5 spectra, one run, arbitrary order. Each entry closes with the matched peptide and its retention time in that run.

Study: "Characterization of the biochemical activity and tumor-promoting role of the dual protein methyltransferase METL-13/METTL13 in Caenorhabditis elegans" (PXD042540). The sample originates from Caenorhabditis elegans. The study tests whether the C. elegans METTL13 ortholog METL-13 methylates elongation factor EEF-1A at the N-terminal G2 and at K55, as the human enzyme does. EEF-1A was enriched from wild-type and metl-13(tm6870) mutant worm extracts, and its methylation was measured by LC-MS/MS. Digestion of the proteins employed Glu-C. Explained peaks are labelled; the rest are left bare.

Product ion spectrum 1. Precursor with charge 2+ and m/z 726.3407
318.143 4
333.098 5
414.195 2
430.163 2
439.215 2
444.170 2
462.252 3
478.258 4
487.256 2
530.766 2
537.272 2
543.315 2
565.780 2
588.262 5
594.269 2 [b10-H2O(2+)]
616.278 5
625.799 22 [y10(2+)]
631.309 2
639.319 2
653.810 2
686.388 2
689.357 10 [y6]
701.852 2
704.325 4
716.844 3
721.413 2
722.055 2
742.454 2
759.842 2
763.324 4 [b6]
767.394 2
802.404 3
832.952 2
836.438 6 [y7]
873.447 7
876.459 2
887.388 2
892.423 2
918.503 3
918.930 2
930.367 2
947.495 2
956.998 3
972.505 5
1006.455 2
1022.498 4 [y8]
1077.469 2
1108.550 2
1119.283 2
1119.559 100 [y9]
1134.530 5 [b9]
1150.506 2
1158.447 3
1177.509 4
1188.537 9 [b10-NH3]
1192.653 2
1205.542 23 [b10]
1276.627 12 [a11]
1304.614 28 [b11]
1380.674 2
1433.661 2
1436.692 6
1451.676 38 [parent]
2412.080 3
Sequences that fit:
  SNMPWFKGWAVE | almost certain
Retention time: 20.9 min

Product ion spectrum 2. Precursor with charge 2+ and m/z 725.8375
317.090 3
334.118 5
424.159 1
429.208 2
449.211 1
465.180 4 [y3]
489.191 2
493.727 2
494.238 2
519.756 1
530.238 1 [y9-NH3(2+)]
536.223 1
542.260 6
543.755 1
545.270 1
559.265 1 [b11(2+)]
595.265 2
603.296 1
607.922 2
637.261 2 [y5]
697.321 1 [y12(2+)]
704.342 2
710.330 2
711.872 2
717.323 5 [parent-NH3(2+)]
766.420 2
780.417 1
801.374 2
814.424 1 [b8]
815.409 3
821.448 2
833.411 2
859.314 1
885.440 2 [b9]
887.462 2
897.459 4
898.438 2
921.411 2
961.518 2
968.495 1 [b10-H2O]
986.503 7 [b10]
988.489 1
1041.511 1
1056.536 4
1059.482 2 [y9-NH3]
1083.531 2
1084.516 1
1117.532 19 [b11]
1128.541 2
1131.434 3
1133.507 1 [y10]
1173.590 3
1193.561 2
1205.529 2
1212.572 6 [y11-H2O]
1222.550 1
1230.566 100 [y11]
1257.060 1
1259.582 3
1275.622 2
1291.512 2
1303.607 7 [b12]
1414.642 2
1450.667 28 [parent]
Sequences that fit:
  GYPGDKPVATMWE | almost certain
Retention time: 17.2 min

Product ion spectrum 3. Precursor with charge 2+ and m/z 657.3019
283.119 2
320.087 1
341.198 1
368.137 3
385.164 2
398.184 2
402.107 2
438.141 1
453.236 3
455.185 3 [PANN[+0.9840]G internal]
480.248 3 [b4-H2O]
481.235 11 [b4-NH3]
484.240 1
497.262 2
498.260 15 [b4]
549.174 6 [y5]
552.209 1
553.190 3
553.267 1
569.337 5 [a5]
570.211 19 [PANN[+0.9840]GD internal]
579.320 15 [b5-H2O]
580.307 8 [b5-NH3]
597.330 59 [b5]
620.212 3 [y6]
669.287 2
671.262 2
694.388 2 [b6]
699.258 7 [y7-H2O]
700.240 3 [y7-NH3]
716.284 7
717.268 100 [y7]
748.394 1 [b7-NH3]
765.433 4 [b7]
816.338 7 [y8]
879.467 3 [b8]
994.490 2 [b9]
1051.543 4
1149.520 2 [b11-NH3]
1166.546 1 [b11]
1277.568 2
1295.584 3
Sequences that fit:
  QQQIVPANN[+0.9840]GDE | almost certain
Retention time: 13.4 min

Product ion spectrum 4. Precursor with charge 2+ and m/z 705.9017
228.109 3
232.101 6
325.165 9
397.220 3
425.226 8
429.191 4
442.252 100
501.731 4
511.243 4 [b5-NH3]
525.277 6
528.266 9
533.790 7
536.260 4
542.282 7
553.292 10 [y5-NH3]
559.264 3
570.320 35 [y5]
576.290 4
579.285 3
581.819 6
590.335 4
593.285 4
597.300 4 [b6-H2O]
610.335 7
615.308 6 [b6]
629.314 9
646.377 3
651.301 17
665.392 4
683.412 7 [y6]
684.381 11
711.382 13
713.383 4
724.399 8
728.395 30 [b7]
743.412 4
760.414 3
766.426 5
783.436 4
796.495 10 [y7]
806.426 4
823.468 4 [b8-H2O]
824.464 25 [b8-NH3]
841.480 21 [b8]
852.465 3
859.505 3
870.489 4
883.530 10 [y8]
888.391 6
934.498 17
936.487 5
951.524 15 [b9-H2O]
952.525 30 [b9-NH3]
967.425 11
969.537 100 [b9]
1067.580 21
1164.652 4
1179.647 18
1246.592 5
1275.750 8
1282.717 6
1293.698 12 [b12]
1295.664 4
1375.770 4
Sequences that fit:
  VSVNQSLLQPLNV | almost certain
Retention time: 21.7 min

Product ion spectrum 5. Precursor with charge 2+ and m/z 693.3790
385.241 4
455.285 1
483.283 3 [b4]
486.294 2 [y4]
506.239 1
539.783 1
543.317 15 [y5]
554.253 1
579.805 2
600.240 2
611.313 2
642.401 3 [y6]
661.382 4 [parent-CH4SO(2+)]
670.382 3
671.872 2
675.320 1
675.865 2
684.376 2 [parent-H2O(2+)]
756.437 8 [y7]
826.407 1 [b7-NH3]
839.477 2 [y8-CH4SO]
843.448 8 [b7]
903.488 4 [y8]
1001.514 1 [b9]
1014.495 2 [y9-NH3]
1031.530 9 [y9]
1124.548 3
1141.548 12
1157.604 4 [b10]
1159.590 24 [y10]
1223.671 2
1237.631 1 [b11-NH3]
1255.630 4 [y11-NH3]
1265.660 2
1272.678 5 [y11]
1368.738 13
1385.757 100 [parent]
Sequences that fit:
  LLQQM[+15.9949]NVGTRPI | almost certain
Retention time: 14.0 min